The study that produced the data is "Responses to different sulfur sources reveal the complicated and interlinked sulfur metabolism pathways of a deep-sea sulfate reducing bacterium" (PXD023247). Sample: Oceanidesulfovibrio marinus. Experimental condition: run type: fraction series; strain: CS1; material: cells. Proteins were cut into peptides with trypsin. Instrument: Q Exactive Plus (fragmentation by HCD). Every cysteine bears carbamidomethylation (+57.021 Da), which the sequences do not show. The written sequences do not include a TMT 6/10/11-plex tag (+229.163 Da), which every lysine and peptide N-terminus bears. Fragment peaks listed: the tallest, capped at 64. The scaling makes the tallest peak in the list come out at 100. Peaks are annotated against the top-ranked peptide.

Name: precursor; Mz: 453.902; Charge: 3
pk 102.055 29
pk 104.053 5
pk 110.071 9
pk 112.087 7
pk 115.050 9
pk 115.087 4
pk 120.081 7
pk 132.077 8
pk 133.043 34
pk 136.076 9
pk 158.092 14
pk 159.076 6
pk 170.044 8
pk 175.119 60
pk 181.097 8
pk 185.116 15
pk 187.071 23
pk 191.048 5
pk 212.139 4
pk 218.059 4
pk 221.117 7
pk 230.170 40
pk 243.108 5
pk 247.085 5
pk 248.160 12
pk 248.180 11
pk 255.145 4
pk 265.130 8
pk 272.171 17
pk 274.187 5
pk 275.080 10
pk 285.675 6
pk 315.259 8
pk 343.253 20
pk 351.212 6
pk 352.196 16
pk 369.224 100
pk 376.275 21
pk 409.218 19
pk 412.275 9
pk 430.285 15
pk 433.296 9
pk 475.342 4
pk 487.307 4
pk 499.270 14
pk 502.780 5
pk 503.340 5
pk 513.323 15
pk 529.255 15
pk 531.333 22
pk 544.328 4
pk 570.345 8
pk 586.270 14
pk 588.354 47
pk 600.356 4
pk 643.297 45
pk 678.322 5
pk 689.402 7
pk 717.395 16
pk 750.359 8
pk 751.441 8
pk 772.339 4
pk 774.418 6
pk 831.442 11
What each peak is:
175.119	y1 +R
272.171	y2 +P
369.224	y3 +P
185.116	y3^2
529.255	y4 +C
265.130	y4^2
586.270	y5 +G
643.297	y6 +G
772.339	y7 +E
343.253	b1 +I
430.285	b2 +S
531.333	b3 +T
588.354	b4 +G
717.395	b5 +E
774.418	b6 +G
831.442	b7 +G
158.092	y1-NH3
255.145	y2-NH3
351.212	y3-H2O
352.196	y3-NH3
412.275	b2-H2O
513.323	b3-H2O
570.345	b4-H2O
315.259	a1
503.340	a3
689.402	a5
115.050	internal GG
159.076	internal TG
187.071	internal GE
218.059	internal GC
275.080	internal GGC
102.055	immonium E
112.087	immonium R-NH3
133.043	immonium C(cam)
230.170	cleaved tag
Proposed peptides:
1. ISTGEGGCPPR, 99%
Elemental formula: C53[13C]4H95N16[15N]O19S
Calculated monoisotopic mass: 1358.6815 Da
Bond coverage: 10 of 10
Protein's organism: Oceanidesulfovibrio marinus
Residues the ladder does not order: none